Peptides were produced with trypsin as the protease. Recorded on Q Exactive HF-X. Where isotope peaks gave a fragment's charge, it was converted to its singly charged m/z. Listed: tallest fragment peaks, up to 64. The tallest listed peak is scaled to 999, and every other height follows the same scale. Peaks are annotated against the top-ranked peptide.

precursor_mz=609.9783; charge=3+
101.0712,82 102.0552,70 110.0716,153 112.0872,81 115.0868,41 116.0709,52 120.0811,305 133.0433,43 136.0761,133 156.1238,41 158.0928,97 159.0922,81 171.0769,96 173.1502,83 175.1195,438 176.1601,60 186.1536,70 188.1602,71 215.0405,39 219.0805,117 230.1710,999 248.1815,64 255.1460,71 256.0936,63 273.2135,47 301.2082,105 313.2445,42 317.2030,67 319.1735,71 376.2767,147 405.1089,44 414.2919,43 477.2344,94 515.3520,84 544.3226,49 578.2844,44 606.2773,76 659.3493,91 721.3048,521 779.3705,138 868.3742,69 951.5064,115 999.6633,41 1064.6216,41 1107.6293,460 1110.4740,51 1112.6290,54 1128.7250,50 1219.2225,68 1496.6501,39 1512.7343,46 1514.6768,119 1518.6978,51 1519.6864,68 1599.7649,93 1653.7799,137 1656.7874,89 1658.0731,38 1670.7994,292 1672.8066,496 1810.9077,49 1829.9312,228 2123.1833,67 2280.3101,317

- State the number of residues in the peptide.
  A total of 10 residues.

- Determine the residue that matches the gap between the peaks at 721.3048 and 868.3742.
  A difference of 147.0694 is observed; it matches phenylalanine (F), residue mass 147.0684.

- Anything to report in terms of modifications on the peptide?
  The answer is yes: a TMT 6/10/11-plex tag on the N-terminus, carbamidomethylation on C2 and a TMT 6/10/11-plex tag on K9.

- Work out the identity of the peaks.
  175.1195,y1
1107.6293,y6
317.2030,b1
477.2344,b2
606.2773,b3
721.3048,b4
868.3742,b5
1110.4740,b7
158.0928,y1-NH3
515.3520,y2-NH3
578.2844,a3
405.1089,int(C[Carbamidomethyl]ED)
101.0712,immonium Q
102.0552,immonium E
112.0872,immonium R-NH3
120.0811,immonium F
133.0433,immonium C(cam)
159.0922,immonium W
230.1710,tag ion

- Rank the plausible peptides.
  [TMT6plex]-SC[Carbamidomethyl]EDFQNWK[TMT6plex]R
Confidence in the match: 99%

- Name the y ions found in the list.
  y1 and y6.

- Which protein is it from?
  E3 ubiquitin-protein ligase RNF31 (RNF31, Q96EP0), residues 840 to 849.